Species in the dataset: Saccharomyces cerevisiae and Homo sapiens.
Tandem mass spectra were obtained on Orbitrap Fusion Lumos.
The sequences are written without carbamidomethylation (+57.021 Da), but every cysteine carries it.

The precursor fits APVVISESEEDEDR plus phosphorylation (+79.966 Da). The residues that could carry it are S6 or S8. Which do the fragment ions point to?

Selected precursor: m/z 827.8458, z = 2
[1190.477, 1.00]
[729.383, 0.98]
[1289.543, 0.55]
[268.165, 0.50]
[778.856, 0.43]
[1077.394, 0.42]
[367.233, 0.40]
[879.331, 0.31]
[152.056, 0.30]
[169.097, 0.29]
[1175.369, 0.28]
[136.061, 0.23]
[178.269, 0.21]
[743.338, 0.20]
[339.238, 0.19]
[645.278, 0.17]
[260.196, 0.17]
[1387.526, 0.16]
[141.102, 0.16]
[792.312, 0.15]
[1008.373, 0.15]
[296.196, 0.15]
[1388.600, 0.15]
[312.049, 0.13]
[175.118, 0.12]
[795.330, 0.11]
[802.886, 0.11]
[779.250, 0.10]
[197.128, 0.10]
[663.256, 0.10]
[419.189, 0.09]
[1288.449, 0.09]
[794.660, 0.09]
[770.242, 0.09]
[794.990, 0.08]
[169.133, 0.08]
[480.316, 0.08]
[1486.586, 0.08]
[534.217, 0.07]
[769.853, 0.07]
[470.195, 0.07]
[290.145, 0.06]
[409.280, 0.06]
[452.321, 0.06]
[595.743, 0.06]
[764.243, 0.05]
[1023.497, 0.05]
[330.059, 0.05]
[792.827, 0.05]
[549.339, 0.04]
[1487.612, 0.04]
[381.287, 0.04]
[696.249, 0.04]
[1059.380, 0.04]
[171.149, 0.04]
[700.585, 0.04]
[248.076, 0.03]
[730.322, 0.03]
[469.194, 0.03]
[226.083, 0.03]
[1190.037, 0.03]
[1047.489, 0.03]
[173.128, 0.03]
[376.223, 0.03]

The position is S6, as in APVVIS[Phospho]ESEEDEDR. Take y7 at 879.331 and y8 at 1008.373: this evidence fits S6 and not S8.

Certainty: 99%
Explained peaks: a2 141.102, b2 169.097, int PV-CO 169.133, y1 175.118, int PV 197.128, b3 268.165, y2 290.145, int PVV 296.196, a4 339.238, b4 367.233, int PVVI 409.280, y3 419.189, a5 452.321, b5 480.316, y4 534.217, b6-H3PO4 549.339, y10-H3PO4++ 595.743, y11-H3PO4++ 645.278, y5 663.256, y13-H3PO4++ 743.338, precursor-H3PO4++ 778.856, y7 879.331, y8 1008.373, b10-H3PO4 1023.497, y9-H3PO4 1077.394, y9 1175.369, y10-H3PO4 1190.477, y10 1288.449, y11-H3PO4 1289.543, y11 1387.526, y12 1486.586, y12 iso1 1487.612